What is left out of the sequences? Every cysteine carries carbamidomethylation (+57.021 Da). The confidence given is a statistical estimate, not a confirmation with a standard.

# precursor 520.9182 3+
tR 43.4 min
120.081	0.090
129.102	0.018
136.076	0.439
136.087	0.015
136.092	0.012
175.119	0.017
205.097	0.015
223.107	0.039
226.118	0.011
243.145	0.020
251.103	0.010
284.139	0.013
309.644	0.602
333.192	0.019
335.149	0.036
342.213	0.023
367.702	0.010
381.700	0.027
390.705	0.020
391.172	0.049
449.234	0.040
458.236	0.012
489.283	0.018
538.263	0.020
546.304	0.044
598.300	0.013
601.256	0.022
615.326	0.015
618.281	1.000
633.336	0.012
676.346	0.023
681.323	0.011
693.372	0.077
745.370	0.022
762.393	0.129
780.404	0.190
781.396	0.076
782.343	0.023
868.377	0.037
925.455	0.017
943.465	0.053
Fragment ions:
- 175.119: y1+ +R
- 335.149: y2+ +C
- 618.281: y4+ +PW
- 309.644: y4++
- 391.172: y5++ +Y
- 868.377: y6+ +S
- 243.145: b2+ +NK
- 342.213: b3+ +V
- 489.283: b4+ +F
- 546.304: b5+ +G
- 693.372: b6+ +F
- 780.404: b7+ +S
- 390.705: b7++
- 943.465: b8+ +Y
- 601.256: y4-NH3+
- 226.118: b2-NH3+
- 676.346: b6-NH3+
- 762.393: b7-H2O+
- 381.700: b7-H2O++
- 925.455: b8-H2O+
- 205.097: int. FG
- 223.107: int. SY-CO
- 251.103: int. SY
- 284.139: int. PW
- 120.081: immonium F
- 136.076: immonium Y
Possible peptides: {"NKVFGFSYPWCR": "high, 99%"}
Calculated mass: 1559.7344 Da
Explained intensity: 90%
Measured neutral mass: 1559.733 Da

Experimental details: Sample conditions: run type: standard. Precursor fragmentation: HCD. No biological sample was used; the peptides were synthesised.